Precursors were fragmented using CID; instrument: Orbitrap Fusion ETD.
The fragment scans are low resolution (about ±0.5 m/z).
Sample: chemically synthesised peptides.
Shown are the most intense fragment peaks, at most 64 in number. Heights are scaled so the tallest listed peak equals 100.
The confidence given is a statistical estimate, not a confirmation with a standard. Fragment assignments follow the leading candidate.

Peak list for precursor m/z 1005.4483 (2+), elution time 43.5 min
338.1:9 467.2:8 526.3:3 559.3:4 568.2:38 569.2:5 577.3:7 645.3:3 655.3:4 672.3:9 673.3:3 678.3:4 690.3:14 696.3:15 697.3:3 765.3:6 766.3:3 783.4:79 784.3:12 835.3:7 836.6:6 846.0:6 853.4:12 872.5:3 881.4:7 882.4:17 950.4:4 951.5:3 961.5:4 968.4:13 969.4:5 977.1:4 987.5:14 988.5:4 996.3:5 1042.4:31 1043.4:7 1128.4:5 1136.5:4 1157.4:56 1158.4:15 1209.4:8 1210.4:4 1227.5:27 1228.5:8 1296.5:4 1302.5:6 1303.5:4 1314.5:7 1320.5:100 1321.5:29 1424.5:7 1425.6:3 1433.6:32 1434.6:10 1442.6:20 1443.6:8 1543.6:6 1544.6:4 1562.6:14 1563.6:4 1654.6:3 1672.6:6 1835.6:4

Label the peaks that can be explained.
338.1 [y2+] | 467.2 [y3+] | 559.3 [b5-H2O+] | 568.2 [y4+] | 569.2 [y4+ isotope] | 577.3 [b5+] | 672.3 [b6-H2O+] | 678.3 [y5-H2O+] | 690.3 [b6+] | 696.3 [y5+] | 697.3 [y5+ isotope] | 765.3 [y6-H2O+] | 783.4 [y6+] | 784.3 [y6+ isotope] | 835.3 [b7-H2O+] | 846.0 [y13++] | 853.4 [b7+] | 872.5 [y14-H2O++] | 881.4 [y14++] | 882.4 [y7+] | 950.4 [b8-H2O+] | 968.4 [b8+] | 969.4 [b8+ isotope] | 1042.4 [y8+] | 1043.4 [y8+ isotope] | 1128.4 [b9+] | 1157.4 [y9+] | 1158.4 [y9+ isotope] | 1209.4 [b10-H2O+] | 1227.5 [b10+] | 1228.5 [b10+ isotope] | 1296.5 [b11-H2O+] | 1302.5 [y10-H2O+] | 1314.5 [b11+] | 1320.5 [y10+] | 1321.5 [y10+ isotope] | 1424.5 [b12-H2O+] | 1433.6 [y11+] | 1434.6 [y11+ isotope] | 1442.6 [b12+] | 1443.6 [b12+ isotope] | 1543.6 [b13+] | 1562.6 [y12+] | 1563.6 [y12+ isotope] | 1654.6 [b14-H2O+] | 1835.6 [b15+]

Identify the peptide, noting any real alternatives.
FTAQEIYDC(+57.02)VSQTEYR, probability 99%

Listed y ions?
y2, y3, y4, y5, y6, y7, y8, y9, y10, y11, y12, y13 and y14.

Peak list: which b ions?
b5, b6, b7, b8, b9, b10, b11, b12, b13 and b15.